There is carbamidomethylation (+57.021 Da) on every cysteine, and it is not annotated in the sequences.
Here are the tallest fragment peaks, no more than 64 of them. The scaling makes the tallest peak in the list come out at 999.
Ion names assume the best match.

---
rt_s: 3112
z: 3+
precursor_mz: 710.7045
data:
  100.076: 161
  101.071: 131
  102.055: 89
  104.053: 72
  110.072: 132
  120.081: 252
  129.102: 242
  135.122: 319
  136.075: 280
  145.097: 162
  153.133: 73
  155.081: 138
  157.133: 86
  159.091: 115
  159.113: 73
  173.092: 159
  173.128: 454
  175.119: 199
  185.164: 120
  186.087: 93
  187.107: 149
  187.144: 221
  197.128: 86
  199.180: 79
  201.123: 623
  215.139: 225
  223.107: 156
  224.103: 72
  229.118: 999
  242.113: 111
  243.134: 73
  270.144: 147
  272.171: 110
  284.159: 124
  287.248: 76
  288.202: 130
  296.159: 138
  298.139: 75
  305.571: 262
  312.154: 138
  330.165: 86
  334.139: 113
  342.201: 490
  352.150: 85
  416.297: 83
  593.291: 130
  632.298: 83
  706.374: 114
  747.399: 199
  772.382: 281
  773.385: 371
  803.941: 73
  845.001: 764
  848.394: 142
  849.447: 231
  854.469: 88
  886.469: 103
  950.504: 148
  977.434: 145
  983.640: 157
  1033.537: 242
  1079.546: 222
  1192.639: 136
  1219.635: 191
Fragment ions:
175.119 y1 +R
288.202 y2 +I
416.297 y3 +K
950.504 y7
1079.546 y8 +E
1192.639 y9 +I
747.399 y12(2+) +TSL
803.941 y13(2+) +I
854.469 y14(2+) +T
173.092 b2 +AT
155.081 b2-H2O
242.113 b3-H2O
145.097 a2
101.071 imm. Q
102.055 imm. E
136.075 imm. Y
Top candidate: ATSYTITSLIENQEYKIR, probability 99%
Modifications: none; Formula: C94H152N24O32; Calculated monoisotopic mass: 2129.1004 Da; Error: -4.1 ppm; Intensity explained: 20%; Backbone bonds with an ion: 10 of 17; Stretches of unproven order: A1-T2, S3-Y4, T7-L9, N12-Y15

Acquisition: The sample under study is from Mus musculus. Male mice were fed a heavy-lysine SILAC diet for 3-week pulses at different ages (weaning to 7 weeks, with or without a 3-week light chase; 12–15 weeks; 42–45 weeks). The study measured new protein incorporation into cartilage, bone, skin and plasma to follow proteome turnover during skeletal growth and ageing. Sample conditions: treatment: pulsed SILAC heavy lysine diet. Digested with trypsin. The experiment used HCD for fragmentation.